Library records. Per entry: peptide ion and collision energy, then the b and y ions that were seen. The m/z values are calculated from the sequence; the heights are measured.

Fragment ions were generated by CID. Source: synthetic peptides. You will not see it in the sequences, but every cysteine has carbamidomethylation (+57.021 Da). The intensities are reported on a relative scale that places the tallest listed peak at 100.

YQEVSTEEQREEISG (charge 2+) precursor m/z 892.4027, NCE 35
276.155 1 y3
292.129 8 b2
405.198 1 y4
421.172 9 b3
474.225 1 y8++
520.240 9 b4
534.241 2 y5
589.270 1 y10++
607.272 3 b5
625.786 1 b10++
632.786 1 y11++
682.320 1 y12++
690.307 17 b11++
690.342 17 y6
708.320 2 b6
746.842 8 y13++
754.829 76 b12++
810.871 1 y14++
811.371 100 b13++
818.400 8 y7
837.362 11 b7
854.887 38 b14++
947.443 13 y8
966.405 4 b8
1076.485 10 y9
1094.464 5 b9
1177.533 9 y10
1250.565 7 b10
1264.565 28 y11
1363.634 8 y12
1379.607 6 b11
1492.676 10 y13
1508.650 13 b12
1621.734 1 b13

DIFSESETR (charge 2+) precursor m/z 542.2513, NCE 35
175.119 2 y1
229.118 32 b2
276.167 7 y2
311.146 1 y5++
354.662 1 y6++
376.187 18 b3
405.209 7 y3
428.196 44 y7++
463.219 9 b4
484.738 1 y8++
492.241 29 y4
592.261 7 b5
621.284 17 y5
679.293 4 b6
708.316 50 y6
808.336 2 b7
855.384 100 y7
909.384 2 b8
968.468 1 y8

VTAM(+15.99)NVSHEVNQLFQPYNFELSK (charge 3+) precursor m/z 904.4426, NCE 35
272.160 2 b3
312.174 3 y5++
347.229 1 y3
369.195 2 y6++
419.196 1 b4
450.727 1 y7++
476.271 3 y4
493.224 4 b9++
499.253 8 y8++
533.239 2 b5
563.282 5 y9++
599.780 5 b11++
623.340 6 y5
632.307 5 b6
636.817 9 y10++
663.809 25 b12++
693.359 6 y11++
719.339 6 b7
720.351 44 b13++
737.383 13 y6
757.388 13 y12++
793.885 61 b14++
856.398 6 b8
857.914 73 b15++
863.944 11 y14++
928.465 1 y15++
985.441 2 b9
987.973 2 b17++
996.994 2 y16++
997.499 100 y8
1040.510 4 y17++
1044.994 3 b18++
1084.509 11 b10
1090.045 7 y18++
1118.528 12 b19++
1125.557 22 y9
1147.066 4 y19++
1183.050 10 b20++
1198.552 8 b11
1220.584 4 y20++
1239.592 12 b21++
1256.102 4 y21++
1272.626 31 y10
1283.108 5 b22++
1306.626 4 y22++
1326.611 7 b12
1385.710 4 y11
1439.695 7 b13
1513.769 2 y12
1586.763 5 b14
1714.822 4 b15

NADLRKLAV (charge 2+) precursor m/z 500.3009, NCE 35
186.087 43 b2
189.123 17 y2
293.705 1 y5++
301.114 26 b3
302.207 6 y3
349.701 8 b6++
350.247 85 y6++
406.243 100 b7++
407.761 76 y7++
414.198 4 b4
430.302 13 y4
441.761 100 b8++
443.279 52 y8++
570.299 14 b5
586.404 22 y5
698.394 54 b6
699.488 84 y6
811.478 25 b7
814.515 67 y7
882.516 4 b8
885.552 4 y8

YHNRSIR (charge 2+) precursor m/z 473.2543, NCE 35
175.119 69 y1
266.172 3 y4++
286.140 4 b4++
288.203 15 y2
301.130 100 b2
323.193 17 y5++
329.656 7 b5++
375.235 31 y3
386.198 26 b6++
391.723 42 y6++
415.172 19 b3
531.336 6 y4
571.274 11 b4
645.379 21 y5
658.306 20 b5
771.390 99 b6
782.438 1 y6